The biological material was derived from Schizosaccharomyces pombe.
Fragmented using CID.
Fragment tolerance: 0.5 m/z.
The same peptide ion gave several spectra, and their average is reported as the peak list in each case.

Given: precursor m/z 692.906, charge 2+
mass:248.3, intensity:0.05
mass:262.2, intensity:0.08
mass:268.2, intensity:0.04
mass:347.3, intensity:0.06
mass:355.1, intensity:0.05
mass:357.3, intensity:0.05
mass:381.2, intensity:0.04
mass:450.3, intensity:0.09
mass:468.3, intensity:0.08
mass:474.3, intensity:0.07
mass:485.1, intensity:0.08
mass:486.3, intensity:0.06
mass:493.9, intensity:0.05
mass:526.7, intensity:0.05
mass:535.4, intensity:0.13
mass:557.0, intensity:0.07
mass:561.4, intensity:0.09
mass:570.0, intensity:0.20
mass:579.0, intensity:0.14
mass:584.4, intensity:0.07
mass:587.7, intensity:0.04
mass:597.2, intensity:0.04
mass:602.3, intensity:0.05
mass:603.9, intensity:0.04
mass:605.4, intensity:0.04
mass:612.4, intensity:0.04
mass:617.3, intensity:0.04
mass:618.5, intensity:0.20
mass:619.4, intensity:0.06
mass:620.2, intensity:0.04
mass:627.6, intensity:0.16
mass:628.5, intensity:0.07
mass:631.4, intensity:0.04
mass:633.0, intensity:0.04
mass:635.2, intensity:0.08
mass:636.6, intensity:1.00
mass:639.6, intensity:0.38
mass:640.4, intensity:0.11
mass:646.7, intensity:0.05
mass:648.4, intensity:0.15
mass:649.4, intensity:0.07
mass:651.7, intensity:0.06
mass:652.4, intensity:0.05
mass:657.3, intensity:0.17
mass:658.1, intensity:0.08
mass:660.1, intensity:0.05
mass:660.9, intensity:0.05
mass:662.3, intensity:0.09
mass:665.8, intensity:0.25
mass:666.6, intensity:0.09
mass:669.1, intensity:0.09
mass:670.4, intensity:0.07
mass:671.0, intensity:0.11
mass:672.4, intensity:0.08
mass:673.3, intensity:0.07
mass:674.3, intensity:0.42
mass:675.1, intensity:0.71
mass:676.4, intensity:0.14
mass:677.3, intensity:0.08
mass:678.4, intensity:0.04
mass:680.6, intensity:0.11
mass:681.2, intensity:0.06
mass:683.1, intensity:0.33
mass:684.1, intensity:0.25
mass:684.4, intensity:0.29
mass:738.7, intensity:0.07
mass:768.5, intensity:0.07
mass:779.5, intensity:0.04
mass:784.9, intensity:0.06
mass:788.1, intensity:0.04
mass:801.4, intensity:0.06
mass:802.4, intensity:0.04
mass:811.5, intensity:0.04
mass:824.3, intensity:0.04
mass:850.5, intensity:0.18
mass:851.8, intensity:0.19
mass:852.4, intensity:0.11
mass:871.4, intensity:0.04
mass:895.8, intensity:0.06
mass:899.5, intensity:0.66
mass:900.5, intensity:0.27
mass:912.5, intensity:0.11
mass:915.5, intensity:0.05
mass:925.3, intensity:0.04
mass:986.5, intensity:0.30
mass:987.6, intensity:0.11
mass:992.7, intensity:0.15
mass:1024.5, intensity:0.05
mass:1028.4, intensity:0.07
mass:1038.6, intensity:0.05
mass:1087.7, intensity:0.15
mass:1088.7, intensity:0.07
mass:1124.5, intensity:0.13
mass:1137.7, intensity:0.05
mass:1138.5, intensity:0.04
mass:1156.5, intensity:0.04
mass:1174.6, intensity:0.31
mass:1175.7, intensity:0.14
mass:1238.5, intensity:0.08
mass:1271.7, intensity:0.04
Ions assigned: 248.3 (y2) | 347.3 (y3) | 381.2 (b4-H2O) | 450.3 (y8++) | 468.3 (b5-H2O) | 561.4 (y5) | 636.6 (y12++) | 672.4 (y6-NH3) | 824.3 (b8) | 899.5 (y8) | 900.5 (y8 M+1) | 925.3 (b9) | 986.5 (y9) | 987.6 (y9 M+1) | 1038.6 (b10) | 1087.7 (y10) | 1088.7 (y10 M+1) | 1137.7 (b11) | 1138.5 (b11 M+1) | 1174.6 (y11) | 1175.7 (y11 M+1) | 1238.5 (b12) | 1271.7 (y12)
Best match: IPSTSPIQTIVTK (0.99)
Formula: C62H109N15O20
Theoretical neutral mass: 1383.7973 Da
Backbone bonds with an ion: 10 of 12
Residues the ladder does not order: P6-Q8